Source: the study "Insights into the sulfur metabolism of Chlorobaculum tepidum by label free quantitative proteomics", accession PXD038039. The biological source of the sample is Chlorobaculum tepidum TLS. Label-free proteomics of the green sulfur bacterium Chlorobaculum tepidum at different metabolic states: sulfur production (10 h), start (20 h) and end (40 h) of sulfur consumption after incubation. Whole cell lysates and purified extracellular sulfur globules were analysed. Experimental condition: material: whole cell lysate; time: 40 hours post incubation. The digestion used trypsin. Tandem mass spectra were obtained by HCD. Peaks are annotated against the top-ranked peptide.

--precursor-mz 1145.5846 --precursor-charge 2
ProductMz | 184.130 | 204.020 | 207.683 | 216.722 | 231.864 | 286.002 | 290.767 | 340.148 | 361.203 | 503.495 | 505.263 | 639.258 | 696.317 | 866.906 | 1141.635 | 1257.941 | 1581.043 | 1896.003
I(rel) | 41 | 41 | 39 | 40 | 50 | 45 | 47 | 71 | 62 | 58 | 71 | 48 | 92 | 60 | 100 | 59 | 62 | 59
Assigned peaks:
340.148 → b3 +[Gln->pyro-Glu]-QDL
696.317 → b6 +ENI
1896.003 → b17
505.263 → y5-CH4SO
Call: [Gln->pyro-Glu]-QDLENINFKPIEAIISSM[Oxidation]TK - 0.60
Neutral mass: 2289.155 Da